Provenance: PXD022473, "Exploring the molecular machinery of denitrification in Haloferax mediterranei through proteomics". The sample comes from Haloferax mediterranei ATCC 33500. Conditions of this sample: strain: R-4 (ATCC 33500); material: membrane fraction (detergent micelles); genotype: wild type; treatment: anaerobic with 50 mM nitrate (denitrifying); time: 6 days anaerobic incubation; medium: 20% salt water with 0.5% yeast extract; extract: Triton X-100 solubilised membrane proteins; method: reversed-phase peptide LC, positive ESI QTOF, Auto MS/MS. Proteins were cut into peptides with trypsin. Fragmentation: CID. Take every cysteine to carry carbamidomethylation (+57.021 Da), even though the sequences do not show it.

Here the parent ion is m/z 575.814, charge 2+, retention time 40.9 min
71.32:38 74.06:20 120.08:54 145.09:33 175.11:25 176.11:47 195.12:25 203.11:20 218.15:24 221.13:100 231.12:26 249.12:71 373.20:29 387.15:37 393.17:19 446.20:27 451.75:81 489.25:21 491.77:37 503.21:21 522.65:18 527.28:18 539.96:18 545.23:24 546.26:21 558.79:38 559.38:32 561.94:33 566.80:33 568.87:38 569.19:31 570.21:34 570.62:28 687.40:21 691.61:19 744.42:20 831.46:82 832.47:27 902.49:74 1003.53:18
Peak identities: 218.15 (y_2 +AK) | 687.40 (y_7) | 744.42 (y_8 +G) | 831.46 (y_9 +S) | 902.49 (y_10 +A) | 451.75 (y_10²⁺) | 1003.53 (y_11 +T) | 249.12 (b_2 +FT) | 231.12 (b_2-H2O) | 446.20 (b_5-H2O) | 221.13 (a_2) | 566.80 (prec-H2O²⁺) | 74.06 (immonium T) | 120.08 (immonium F)
Likeliest peptide: FTASGGEVLAAK (confidence 99%)
Modified residues: none | Matched intensity: 47% | From protein: Uncharacterized protein (HFX_1034, I3R3E0) | Protein positions: 42-53 | Observed mass: 1149.613 Da